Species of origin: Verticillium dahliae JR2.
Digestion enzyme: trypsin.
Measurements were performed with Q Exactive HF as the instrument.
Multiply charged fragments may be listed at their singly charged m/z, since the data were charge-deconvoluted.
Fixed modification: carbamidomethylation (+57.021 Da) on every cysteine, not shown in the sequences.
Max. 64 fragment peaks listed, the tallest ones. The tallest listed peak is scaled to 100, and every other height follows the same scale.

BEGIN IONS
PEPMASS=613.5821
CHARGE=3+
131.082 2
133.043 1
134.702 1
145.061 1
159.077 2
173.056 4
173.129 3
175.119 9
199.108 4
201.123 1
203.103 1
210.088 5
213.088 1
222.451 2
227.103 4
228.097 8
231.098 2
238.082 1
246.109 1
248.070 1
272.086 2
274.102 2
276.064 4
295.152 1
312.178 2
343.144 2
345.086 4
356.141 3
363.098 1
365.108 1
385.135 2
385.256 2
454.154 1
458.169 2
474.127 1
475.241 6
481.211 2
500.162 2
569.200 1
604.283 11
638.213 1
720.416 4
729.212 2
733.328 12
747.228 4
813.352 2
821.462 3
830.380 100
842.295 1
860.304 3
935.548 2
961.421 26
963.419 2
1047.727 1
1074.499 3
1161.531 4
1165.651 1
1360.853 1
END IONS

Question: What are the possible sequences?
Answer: DGTEDCSIMPEEYHR
Est. probability: 0.99

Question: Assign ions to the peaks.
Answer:
y1	175.119
y2	312.178
y3	475.241
y4	604.283
y5	733.328
y6	830.380
y7	961.421
y7^2+	481.211
y8	1074.499
y9	1161.531
b2	173.056
b3	274.102
y2-NH3	295.152
y6-NH3	813.352
b4-H2O	385.135
b5-H2O	500.162
b7-H2O	747.228
b8-H2O	860.304
a2	145.061
a3	246.109
internal GT-CO	131.082
internal GT	159.077
internal SI-CO	173.129
internal PE-CO	199.108
internal SI	201.123
internal TE-CO	203.103
internal TE-H2O	213.088
internal PE	227.103
internal TE	231.098
internal CS	248.070
internal DC	276.064
internal DCS-H2O	345.086
internal DCS	363.098
imm(C(cam))	133.043

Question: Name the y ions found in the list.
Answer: y1, y2, y3, y4, y5, y6, y7, y8 and y9.

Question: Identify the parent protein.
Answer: Velvet domain-containing protein (BJF96_g8878, A0AA45AHQ6), residues 287 to 301; number of other genes with the same peptide: 1.